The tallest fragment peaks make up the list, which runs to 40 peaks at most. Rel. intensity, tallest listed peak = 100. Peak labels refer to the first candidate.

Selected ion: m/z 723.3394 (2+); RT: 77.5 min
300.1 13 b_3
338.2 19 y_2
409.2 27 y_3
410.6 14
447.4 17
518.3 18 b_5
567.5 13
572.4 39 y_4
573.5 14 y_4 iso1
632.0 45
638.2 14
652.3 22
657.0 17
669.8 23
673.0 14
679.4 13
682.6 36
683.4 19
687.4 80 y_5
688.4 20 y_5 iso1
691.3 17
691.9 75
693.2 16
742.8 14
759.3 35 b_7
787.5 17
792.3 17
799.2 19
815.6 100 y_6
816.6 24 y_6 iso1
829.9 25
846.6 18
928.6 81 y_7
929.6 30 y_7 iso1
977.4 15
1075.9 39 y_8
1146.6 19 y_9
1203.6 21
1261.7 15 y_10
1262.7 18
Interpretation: ALDAM(+15.99)LQDYAYR
Confidence in the match: 0.99
Calculated mass: 1444.6657 Da | Precursor error: -1.0 ppm | Share of listed intensity explained: 53% | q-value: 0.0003 | Neutral mass: 1444.664 Da | Order taken from the database: A1-L2, Y11-R12

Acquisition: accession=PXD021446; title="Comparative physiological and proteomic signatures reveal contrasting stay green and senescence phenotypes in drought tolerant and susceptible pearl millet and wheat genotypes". Species in the dataset: Triticum aestivum and [Pennisetum] glaucum subsp. monodii. Conditions of this sample: extract: total protein, SDS-PAGE pre-fractionated, in-gel tryptic digest. Digestion: trypsin. Instrument: LTQ Orbitrap Elite, CID. Fragments were measured at unit resolution, so match them within 0.5 m/z.